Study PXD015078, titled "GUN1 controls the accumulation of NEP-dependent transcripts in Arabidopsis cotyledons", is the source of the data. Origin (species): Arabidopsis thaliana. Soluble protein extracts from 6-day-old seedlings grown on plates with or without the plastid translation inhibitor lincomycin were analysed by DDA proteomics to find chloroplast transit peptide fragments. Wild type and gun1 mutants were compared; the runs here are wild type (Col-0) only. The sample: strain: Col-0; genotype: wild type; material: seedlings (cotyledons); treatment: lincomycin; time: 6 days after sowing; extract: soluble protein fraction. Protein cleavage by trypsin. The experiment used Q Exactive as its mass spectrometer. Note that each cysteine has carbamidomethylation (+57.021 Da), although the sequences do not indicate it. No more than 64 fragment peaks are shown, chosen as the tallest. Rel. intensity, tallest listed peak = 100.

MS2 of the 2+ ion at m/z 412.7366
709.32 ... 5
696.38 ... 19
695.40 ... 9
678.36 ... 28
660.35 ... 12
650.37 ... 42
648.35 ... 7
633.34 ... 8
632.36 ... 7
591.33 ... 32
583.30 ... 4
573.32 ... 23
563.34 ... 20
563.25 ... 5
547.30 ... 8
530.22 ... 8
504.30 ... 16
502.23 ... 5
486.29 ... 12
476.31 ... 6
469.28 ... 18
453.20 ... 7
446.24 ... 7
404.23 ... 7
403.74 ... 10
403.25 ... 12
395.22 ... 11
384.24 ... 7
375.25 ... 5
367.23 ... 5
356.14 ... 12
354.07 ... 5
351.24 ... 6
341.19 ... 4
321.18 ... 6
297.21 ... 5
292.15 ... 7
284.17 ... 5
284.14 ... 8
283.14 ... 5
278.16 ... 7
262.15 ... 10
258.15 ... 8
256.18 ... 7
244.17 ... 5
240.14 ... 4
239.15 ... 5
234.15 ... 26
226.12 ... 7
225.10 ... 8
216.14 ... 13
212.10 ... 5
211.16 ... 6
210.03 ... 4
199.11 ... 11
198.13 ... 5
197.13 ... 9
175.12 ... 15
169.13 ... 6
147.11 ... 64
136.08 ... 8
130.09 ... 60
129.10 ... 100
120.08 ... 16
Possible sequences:
  RVFTSSK | 99%
Formula: C36H61N11O11 | Monoisotopic mass: 823.4552 Da | Cleavages seen: 5 of 6 | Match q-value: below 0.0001 | Order taken from the database: R1-V2
Explained peaks: [(120.08, "imm. F"), (129.10, "y1-18"), (130.09, "y1-17"), (147.11, "y1"), (216.14, "y2-18"), (234.15, "y2"), (239.15, "b2-17"), (256.18, "b2"), (321.18, "y3"), (375.25, "a3"), (403.25, "b3"), (403.74, "p-18^2+"), (404.23, "p-17^2+"), (476.31, "a4"), (486.29, "b4-18"), (504.30, "b4"), (563.34, "a5"), (573.32, "b5-18"), (591.33, "b5"), (650.37, "y6-18"), (660.35, "b6-18"), (678.36, "b6")]